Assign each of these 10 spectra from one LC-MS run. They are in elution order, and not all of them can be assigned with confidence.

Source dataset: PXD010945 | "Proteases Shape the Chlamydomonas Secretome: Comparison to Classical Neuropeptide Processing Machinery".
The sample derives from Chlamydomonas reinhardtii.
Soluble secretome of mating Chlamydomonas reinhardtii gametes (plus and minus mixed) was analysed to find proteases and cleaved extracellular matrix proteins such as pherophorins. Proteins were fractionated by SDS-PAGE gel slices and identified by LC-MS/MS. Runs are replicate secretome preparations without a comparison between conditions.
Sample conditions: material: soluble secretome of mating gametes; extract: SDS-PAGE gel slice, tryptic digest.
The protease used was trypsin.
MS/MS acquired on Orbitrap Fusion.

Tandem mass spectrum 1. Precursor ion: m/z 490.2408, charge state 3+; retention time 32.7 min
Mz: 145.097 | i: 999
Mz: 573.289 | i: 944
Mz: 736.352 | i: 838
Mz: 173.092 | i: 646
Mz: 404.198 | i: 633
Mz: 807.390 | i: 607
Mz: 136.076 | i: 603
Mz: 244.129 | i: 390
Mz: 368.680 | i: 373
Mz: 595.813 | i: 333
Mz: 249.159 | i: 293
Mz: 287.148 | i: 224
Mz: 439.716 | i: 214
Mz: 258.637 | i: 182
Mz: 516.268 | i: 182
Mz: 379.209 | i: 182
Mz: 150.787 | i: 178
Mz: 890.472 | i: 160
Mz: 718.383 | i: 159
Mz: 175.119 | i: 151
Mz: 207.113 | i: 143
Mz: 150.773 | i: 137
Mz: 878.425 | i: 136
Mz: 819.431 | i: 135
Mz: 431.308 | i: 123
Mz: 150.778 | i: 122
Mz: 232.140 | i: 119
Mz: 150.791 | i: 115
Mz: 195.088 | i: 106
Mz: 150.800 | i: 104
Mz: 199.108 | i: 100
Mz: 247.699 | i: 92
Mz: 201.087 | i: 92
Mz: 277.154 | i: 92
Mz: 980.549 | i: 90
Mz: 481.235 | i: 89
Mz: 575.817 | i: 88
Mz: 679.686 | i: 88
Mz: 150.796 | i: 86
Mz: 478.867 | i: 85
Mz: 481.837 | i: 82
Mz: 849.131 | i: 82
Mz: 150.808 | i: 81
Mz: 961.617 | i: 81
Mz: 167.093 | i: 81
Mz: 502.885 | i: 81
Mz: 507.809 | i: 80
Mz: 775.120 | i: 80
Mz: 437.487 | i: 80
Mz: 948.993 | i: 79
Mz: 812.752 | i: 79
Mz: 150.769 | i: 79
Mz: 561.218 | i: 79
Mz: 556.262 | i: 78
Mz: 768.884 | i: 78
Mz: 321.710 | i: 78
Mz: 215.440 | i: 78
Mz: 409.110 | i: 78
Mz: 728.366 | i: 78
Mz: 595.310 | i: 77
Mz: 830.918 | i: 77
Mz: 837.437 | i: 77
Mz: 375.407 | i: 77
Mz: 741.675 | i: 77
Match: unassigned

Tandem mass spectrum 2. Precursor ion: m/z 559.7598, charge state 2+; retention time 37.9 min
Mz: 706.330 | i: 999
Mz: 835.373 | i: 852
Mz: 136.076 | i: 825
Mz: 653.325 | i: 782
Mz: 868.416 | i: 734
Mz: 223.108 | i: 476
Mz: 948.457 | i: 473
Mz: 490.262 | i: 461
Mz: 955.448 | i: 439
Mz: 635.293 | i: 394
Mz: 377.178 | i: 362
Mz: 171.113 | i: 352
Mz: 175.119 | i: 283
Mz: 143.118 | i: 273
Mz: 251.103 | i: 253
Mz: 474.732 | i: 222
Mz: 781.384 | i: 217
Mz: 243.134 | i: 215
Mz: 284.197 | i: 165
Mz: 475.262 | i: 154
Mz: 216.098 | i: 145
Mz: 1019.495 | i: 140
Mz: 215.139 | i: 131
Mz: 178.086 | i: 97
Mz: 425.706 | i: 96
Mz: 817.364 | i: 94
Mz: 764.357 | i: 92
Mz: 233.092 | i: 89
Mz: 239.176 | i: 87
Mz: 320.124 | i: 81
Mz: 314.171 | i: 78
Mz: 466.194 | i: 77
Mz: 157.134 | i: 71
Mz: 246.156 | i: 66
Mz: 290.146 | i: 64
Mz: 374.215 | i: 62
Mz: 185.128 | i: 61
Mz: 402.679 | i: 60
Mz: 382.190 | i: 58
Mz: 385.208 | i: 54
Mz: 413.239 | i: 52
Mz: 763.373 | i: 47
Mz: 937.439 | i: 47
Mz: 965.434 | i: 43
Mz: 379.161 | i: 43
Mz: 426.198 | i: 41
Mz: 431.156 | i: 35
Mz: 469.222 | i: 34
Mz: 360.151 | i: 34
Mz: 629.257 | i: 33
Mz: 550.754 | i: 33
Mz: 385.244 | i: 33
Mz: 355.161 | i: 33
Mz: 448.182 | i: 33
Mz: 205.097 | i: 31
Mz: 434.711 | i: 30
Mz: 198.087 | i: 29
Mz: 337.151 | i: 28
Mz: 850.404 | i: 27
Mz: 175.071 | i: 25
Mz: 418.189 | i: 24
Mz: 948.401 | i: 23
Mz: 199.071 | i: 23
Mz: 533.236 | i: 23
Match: unassigned

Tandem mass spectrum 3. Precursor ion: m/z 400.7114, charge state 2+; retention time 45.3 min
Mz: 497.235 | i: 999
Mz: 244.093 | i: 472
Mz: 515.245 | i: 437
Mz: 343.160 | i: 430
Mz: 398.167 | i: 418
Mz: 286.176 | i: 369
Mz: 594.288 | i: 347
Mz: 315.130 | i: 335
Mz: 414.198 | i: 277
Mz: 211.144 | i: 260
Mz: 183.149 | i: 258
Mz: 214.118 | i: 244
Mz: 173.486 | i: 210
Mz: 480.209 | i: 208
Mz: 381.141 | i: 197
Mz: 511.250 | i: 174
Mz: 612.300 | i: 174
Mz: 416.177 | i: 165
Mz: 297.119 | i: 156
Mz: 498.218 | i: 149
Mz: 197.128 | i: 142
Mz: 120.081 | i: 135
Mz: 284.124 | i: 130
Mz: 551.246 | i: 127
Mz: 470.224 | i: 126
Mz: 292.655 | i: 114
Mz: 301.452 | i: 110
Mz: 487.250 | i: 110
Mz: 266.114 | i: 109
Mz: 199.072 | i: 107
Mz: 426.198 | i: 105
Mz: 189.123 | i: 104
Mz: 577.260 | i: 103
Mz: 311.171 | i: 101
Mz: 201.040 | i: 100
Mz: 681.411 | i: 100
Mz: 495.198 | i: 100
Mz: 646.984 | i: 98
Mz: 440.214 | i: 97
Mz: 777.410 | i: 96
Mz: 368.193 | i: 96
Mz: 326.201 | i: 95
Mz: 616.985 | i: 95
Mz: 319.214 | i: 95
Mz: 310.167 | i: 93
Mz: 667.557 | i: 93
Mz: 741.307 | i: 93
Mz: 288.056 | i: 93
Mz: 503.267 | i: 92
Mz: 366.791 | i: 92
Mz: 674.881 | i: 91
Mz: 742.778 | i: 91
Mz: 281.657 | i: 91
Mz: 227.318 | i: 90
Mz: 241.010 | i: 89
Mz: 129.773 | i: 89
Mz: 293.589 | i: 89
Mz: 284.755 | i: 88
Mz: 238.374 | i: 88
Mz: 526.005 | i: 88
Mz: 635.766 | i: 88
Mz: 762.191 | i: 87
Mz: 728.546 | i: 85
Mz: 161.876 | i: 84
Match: unidentified

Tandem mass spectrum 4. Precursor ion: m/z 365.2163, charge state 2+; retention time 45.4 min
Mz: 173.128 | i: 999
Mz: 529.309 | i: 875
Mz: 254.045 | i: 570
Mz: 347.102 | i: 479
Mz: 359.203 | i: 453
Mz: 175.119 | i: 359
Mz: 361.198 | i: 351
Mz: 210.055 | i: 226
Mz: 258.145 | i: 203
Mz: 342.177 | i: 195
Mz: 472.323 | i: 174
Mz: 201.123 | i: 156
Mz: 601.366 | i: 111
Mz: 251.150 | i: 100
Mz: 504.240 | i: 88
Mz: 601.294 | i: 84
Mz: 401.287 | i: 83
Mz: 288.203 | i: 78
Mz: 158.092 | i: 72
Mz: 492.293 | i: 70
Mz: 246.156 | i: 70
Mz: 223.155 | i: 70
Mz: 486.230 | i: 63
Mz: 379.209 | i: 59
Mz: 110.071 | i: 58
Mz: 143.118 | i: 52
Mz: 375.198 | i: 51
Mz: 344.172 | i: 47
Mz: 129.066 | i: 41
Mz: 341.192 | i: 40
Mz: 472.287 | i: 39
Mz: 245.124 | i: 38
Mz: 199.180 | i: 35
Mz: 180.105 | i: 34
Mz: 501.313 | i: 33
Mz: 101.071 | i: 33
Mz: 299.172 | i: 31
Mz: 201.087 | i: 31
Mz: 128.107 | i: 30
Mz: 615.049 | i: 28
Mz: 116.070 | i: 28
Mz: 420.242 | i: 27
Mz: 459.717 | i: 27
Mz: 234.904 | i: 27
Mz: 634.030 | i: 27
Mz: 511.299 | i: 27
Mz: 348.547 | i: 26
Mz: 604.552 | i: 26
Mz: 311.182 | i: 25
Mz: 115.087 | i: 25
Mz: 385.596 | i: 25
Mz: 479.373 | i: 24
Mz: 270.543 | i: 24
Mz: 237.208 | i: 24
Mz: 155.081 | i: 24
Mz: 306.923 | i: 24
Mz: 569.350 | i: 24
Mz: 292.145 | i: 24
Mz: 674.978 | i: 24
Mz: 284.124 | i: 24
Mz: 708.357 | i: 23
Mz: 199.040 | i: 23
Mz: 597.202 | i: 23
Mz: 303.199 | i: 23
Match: GAEALLR
Match probability: 75%
Assignments: {"175.119": "y1+", "288.203": "y2+", "401.287": "y3+", "472.323": "y4+", "601.366": "y5+", "129.066": "b2+", "158.092": "y1-NH3+", "101.071": "a2+"}

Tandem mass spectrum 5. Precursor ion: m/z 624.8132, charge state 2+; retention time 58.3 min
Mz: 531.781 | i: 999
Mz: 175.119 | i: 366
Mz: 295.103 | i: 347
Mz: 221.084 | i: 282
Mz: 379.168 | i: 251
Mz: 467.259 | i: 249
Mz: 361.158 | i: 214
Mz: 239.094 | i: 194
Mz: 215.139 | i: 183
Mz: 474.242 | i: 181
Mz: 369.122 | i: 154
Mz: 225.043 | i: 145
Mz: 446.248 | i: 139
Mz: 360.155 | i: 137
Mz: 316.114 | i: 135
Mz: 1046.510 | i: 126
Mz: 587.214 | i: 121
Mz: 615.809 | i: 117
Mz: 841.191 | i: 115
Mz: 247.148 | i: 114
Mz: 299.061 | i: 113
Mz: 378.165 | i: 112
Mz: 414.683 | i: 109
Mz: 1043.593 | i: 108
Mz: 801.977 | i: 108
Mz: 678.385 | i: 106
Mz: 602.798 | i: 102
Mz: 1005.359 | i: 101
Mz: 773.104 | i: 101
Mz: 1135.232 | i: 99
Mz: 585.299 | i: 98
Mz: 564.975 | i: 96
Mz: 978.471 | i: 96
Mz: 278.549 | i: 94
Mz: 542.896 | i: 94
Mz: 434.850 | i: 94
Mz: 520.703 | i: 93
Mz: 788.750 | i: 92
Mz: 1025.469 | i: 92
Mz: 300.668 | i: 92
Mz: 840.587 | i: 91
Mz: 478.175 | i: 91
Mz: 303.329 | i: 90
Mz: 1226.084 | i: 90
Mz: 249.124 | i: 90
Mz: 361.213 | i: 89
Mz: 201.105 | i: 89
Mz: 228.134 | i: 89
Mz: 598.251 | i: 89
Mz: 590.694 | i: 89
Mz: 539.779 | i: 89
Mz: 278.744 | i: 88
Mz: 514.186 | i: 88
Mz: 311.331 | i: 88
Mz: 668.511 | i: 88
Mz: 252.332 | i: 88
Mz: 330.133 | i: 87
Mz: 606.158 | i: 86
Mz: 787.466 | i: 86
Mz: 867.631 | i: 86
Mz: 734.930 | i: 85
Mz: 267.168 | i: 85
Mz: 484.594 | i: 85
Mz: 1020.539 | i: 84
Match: no confident match

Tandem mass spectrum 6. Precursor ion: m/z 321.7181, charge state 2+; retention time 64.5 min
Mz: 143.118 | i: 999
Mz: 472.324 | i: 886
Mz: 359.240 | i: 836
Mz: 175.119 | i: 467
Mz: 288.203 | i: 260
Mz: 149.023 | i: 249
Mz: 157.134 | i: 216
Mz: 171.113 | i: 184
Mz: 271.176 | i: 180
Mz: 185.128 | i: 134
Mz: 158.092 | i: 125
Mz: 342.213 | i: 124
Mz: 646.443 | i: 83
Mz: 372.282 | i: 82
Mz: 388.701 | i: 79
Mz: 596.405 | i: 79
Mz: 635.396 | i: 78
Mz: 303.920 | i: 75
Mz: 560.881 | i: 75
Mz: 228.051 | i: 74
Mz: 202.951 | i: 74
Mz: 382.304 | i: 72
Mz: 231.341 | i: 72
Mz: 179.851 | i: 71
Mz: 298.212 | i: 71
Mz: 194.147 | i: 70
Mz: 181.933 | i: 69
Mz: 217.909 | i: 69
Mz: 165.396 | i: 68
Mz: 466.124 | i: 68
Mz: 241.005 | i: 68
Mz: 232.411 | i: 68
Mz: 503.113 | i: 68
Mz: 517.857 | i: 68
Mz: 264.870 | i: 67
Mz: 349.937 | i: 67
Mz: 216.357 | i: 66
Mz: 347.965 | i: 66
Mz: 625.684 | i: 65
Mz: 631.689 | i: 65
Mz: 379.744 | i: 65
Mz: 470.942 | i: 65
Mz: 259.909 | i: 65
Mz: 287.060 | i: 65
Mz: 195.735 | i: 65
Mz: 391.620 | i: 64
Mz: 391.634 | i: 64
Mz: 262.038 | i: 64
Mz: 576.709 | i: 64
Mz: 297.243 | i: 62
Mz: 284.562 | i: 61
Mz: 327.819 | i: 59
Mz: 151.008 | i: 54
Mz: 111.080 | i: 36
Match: none found

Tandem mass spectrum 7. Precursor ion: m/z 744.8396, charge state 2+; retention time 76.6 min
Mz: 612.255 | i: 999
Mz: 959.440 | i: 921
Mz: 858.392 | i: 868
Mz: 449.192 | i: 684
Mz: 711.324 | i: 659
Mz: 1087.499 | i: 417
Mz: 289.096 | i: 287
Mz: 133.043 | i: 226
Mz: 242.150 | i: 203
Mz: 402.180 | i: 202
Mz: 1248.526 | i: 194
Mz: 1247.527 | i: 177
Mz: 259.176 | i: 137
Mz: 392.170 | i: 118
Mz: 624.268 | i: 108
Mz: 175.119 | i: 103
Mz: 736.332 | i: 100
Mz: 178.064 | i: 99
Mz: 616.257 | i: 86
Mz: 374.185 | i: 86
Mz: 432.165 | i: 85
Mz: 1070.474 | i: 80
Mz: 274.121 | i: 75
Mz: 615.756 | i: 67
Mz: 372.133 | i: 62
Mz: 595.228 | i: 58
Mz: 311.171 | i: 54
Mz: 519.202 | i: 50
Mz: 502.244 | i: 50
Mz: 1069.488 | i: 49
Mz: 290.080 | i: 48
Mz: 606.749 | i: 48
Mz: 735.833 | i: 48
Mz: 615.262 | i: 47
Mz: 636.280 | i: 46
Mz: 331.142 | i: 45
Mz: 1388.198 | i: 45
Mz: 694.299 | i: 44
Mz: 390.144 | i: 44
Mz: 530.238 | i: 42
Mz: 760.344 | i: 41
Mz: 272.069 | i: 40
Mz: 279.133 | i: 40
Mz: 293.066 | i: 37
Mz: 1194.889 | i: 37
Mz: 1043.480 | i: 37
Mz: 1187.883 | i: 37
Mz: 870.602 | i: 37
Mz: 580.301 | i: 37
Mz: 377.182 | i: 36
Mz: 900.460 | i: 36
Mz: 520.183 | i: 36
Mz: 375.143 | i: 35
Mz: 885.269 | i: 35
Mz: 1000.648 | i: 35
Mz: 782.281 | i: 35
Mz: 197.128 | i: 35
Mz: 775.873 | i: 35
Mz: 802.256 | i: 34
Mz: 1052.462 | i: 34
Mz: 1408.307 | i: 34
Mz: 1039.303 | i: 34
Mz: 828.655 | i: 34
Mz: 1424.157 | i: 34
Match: no peptide assigned

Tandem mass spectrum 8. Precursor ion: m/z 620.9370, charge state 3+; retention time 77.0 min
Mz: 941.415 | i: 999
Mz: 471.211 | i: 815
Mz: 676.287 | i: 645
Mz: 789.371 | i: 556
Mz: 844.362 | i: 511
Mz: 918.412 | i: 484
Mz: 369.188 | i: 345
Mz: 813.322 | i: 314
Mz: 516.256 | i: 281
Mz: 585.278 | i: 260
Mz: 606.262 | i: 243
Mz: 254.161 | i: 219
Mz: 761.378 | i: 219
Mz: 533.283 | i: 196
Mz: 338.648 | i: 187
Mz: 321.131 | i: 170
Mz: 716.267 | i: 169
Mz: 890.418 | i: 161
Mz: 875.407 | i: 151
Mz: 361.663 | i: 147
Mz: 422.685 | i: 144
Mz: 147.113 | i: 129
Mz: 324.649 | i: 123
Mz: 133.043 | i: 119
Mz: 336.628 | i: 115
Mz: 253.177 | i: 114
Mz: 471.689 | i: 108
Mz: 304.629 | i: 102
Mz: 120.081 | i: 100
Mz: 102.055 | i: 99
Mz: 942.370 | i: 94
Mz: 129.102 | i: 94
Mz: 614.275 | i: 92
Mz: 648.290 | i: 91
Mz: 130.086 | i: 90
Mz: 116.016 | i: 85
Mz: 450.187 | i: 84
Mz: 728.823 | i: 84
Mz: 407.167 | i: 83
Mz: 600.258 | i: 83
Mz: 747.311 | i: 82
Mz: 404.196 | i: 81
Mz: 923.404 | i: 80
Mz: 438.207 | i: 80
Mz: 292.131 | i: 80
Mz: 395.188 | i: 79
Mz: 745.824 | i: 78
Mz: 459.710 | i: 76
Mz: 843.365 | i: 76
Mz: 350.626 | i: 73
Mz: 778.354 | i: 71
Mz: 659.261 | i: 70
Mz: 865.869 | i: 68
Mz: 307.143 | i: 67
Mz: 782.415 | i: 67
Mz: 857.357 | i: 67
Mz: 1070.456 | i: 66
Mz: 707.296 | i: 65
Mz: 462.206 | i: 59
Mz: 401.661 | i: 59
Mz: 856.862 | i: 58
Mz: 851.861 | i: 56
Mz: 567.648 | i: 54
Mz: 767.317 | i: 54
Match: unidentified

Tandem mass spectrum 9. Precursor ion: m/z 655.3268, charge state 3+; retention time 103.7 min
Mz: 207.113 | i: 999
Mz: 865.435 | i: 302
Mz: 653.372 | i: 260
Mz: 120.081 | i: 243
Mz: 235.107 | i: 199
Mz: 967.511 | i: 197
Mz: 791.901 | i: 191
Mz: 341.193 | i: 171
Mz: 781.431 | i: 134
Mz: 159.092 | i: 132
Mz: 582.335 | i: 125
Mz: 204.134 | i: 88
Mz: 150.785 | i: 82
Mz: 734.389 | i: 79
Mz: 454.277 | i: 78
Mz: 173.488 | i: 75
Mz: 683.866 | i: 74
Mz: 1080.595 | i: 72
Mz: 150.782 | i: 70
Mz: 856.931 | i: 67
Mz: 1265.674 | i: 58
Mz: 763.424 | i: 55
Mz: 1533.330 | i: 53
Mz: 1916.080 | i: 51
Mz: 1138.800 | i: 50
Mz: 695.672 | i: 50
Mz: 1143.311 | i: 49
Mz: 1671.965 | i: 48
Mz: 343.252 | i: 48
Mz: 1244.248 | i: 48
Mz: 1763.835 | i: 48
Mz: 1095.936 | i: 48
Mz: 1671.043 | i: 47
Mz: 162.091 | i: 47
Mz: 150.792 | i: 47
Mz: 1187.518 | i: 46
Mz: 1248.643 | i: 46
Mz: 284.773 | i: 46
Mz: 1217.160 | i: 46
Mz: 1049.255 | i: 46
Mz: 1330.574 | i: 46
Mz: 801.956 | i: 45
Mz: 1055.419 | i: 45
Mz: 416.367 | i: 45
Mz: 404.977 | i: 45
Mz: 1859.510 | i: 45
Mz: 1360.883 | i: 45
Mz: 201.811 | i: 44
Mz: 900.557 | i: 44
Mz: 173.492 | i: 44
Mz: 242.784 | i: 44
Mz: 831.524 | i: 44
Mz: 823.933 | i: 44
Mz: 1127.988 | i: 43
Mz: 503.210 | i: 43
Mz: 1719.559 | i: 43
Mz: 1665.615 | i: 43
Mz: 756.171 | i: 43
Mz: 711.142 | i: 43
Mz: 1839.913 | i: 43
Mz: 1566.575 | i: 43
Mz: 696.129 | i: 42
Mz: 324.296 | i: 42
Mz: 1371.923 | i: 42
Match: not identified

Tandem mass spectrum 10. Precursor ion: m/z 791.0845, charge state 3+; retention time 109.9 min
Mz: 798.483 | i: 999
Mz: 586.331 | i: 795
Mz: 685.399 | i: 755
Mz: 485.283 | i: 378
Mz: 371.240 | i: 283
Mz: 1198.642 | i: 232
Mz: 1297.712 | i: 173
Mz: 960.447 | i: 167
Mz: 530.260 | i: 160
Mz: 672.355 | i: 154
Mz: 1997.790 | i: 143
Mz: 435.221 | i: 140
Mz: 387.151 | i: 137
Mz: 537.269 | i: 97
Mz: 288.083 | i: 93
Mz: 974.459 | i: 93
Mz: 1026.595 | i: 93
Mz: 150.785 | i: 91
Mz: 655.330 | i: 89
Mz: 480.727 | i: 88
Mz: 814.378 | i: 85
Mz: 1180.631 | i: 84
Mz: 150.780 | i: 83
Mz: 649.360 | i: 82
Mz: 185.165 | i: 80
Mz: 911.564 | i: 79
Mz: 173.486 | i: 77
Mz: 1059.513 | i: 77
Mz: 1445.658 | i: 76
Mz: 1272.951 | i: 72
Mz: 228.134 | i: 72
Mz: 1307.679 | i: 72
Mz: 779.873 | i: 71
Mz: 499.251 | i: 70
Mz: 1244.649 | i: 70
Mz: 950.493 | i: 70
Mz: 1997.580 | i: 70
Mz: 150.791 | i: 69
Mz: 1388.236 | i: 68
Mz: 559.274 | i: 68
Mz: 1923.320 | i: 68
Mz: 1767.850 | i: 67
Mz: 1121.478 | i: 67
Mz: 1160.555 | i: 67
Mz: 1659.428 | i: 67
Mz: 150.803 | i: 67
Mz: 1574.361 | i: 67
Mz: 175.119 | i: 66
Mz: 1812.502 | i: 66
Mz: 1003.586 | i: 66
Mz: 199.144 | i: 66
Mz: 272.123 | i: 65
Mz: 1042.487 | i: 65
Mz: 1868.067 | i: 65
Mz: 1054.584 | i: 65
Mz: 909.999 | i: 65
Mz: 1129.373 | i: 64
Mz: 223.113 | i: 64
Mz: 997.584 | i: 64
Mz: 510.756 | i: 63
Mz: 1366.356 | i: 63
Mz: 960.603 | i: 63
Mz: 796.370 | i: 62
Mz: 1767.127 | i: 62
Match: not identified